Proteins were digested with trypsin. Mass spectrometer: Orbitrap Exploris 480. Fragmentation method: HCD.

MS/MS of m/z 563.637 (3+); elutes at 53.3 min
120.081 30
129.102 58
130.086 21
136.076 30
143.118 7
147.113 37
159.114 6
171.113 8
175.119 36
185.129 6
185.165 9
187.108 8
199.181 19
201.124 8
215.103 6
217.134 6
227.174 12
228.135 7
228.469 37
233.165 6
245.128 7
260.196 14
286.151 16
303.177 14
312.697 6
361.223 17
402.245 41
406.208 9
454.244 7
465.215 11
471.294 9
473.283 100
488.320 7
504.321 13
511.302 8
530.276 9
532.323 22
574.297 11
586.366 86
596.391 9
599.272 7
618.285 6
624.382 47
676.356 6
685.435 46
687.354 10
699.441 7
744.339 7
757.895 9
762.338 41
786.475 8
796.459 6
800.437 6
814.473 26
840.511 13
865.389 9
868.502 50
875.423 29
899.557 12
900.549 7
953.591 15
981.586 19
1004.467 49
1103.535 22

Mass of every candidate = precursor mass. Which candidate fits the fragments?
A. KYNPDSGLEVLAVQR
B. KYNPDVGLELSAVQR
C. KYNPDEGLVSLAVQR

A: KYNPDSGLEVLAVQR. Ion matches (b and y): 14 for A, 7 for B and 9 for C.

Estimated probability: 0.99
Identified fragments:
136.076,Imm-Y
143.118,internal GL-CO
171.113,internal GL
175.119,y1
185.129,internal LA
228.135,internal VQ
286.151,y2-NH3
303.177,y2
402.245,y3
406.208,b3
473.283,y4
586.366,y5
618.285,b5
685.435,y6
757.895,b14²⁺
762.338,b7
796.459,y7-H2O
814.473,y7
875.423,b8
1004.467,b9
1103.535,b10
Likely also present: RVPTGLPFIK, charge 2, m/z 564.35; its peaks: y1 147.113, y2 260.196, y4 504.321, b5 511.302, b6 624.382, b8 868.502, b9 981.586